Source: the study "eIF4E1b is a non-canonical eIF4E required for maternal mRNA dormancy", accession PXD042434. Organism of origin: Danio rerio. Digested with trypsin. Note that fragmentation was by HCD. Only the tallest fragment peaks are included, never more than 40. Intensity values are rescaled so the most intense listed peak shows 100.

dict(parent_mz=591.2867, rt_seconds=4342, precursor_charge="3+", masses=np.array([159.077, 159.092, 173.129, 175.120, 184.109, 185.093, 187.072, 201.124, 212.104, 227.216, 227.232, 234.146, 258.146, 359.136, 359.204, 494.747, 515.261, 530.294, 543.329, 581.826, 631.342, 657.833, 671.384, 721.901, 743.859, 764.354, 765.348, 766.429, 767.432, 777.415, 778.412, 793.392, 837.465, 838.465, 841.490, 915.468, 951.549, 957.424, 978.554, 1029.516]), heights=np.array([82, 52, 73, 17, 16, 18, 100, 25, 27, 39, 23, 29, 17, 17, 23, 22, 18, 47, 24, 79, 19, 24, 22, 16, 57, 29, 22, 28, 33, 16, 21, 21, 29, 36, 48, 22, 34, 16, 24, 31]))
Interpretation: GEVGDWVNHFTPAQSK (prob. 99%)
PTMs: none; Chemical formula: C79H114N22O25; Monoisotopic mass: 1770.8325 Da; Intensity explained: 43%; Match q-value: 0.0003; Protein: Sulfotransferase (sult1st6, Q6DHH8); Protein's organism: Danio rerio
Annotated peaks: 234.146 y2, 530.294 y5, 631.342 y6, 778.412 y7, 915.468 y8, 1029.516 y9, 515.261 y9(2+), 657.833 y11(2+), 743.859 y13(2+), 793.392 y14(2+), 187.072 b2, 159.077 a2, 258.146 a3, 359.136 internal-GDW, 159.092 imm. W